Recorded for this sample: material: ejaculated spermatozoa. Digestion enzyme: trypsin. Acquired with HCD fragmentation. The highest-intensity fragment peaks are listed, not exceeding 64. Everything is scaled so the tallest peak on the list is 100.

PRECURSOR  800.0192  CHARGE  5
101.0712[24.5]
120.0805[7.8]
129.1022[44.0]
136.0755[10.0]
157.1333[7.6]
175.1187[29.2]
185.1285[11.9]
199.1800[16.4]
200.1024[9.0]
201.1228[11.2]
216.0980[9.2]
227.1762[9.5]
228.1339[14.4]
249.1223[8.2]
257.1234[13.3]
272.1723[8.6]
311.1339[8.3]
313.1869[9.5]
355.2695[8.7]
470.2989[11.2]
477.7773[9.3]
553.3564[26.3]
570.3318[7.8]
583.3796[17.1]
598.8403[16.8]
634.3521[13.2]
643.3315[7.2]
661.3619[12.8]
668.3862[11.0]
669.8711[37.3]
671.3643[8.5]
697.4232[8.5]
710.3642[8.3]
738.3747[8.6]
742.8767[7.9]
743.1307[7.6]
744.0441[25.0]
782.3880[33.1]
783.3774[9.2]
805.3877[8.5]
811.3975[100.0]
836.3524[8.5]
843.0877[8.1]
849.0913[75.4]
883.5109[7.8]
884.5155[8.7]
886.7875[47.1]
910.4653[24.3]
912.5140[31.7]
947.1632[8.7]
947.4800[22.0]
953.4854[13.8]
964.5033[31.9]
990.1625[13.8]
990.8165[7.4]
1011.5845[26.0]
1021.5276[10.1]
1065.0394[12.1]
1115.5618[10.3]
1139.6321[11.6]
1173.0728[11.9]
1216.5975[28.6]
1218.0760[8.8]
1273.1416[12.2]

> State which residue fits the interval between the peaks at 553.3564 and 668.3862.
The step is 115.0298; aspartate (D) has residue mass 115.0269 and matches it.

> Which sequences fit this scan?
KILDINSQVQQALLSDTSNPAYREDIEASKDHLKR
Conf.: 0.99
Next best: none

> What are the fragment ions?
175.1187 (y1), 553.3564 (y4), 668.3862 (y5), 883.5109 (y7), 477.7773 (y8^2+), 598.8403 (y10^2+), 964.5033 (y16^2+), 643.3315 (y16^3+), 1021.5276 (y17^2+), 1065.0394 (y18^2+), 710.3642 (y18^3+), 1115.5618 (y19^2+), 744.0441 (y19^3+), 1173.0728 (y20^2+), 782.3880 (y20^3+), 1216.5975 (y21^2+), 811.3975 (y21^3+), 1273.1416 (y22^2+), 849.0913 (y22^3+), 886.7875 (y23^3+), 910.4653 (y24^3+), 355.2695 (b3), 470.2989 (b4), 583.3796 (b5), 697.4232 (b6), 912.5140 (b8), 1011.5845 (b9), 1139.6321 (b10), 634.3521 (b11^2+), 669.8711 (b12^2+), 661.3619 (b12-17^2+), 884.5155 (a8), 157.1333 (internal-AL-28), 185.1285 (internal-AL), 199.1800 (internal-IL-28), 200.1024 (internal-QA), 201.1228 (internal-LS), 216.0980 (internal-SQ), 227.1762 (internal-IL), 228.1339 (internal-IN), 257.1234 (internal-QQ), 313.1869 (internal-QAL), 101.0712 (Q immonium), 136.0755 (Y immonium)

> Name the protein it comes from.
Sperm equatorial segment protein 1 (SPESP1, Q6UW49), residues 229 to 263.

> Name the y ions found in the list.
y1, y4, y5, y7, y8, y10, y16, y17, y18, y19, y20, y21, y22, y23 and y24.

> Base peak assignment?
m/z 811.3975: y21^3+, the last 21 residues (SDTSNPAYREDIEASKDHLKR), charge 3+.

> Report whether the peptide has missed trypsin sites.
4, located after K1, R23, K30 and K34.